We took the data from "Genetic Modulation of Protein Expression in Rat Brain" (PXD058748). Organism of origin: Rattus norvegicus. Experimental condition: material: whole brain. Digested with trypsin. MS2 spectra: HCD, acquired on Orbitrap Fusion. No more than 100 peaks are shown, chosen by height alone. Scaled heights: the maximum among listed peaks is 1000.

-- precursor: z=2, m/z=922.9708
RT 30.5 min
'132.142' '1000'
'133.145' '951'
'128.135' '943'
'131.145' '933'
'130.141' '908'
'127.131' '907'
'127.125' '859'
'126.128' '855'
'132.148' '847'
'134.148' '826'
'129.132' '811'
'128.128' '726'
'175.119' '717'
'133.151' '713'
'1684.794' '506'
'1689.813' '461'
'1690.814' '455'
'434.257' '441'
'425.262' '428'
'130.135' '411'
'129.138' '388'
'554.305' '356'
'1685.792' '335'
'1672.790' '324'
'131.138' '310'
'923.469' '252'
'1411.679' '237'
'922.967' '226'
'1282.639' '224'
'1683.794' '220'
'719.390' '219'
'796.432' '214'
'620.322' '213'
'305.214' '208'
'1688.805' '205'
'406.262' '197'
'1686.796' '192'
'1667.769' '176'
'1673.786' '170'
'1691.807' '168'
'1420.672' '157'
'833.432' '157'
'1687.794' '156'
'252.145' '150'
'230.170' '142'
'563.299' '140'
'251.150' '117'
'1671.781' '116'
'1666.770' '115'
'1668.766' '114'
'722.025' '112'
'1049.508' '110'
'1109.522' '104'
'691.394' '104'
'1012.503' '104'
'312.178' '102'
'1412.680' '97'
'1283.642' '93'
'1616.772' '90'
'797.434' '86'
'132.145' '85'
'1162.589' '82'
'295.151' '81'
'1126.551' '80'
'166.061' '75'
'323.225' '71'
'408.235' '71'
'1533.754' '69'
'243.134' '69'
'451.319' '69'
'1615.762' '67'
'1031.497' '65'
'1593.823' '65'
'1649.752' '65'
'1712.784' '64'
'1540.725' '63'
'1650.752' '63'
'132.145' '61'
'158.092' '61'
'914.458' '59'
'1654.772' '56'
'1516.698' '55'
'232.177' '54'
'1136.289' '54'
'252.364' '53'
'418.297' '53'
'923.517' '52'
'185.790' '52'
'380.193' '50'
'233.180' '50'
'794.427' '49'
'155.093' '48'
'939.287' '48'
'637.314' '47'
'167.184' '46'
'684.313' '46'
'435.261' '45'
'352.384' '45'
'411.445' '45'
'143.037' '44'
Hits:
1. (tmtpro)-EEGVNSELEELHR 0.99
Chemical formula: C71[13C]7H126N20[15N]2O29; Calculated mass: 1843.9237 Da; Error: +1.8 ppm; Matched intensity: 76%; Bond coverage: 11 of 12; Protein: Rab11 family-interacting protein 5 (Rab11fip5, A0A0G2K1W1); Protein's organism: Rattus norvegicus; Precursor neutral mass: 1843.927 Da; Residues the ladder does not order: S6-E7
Assignments:
- 175.119: y1+
- 312.178: y2+
- 425.262: y3+
- 554.305: y4+
- 796.432: y6+
- 1012.503: y8+
- 1126.551: y9+
- 1282.639: y11+
- 1411.679: y12+
- 434.257: b1+
- 563.299: b2+
- 620.322: b3+
- 719.390: b4+
- 833.432: b5+
- 1049.508: b7+
- 1162.589: b8+
- 1420.672: b10+
- 1533.754: b11+
- 158.092: y1-NH3+
- 295.151: y2-NH3+
- 408.235: y3-NH3+
- 1109.522: y9-NH3+
- 1031.497: b7-H2O+
- 406.262: a1+
- 691.394: a4+
- 914.458: precursor-NH3++
- 922.967: precursor++
- 243.134: internal EL
- 251.150: internal LH
- 380.193: internal ELH
- 305.214: whole tag
- 126.128: tag reporter
- 127.125: tag reporter
- 127.131: tag reporter
- 128.128: tag reporter
- 128.135: tag reporter
- 129.132: tag reporter
- 129.138: tag reporter
- 130.135: tag reporter
- 130.141: tag reporter
- 131.138: tag reporter
- 131.145: tag reporter
- 132.142: tag reporter
- 132.145: tag reporter
- 132.145: tag reporter
- 132.148: tag reporter
- 133.145: tag reporter
- 133.151: tag reporter
- 134.148: tag reporter
- 435.261: b1+ iso1
- 797.434: y6+ iso1
- 923.469: precursor++ iso1
- 1283.642: y11+ iso1
- 1412.680: y12+ iso1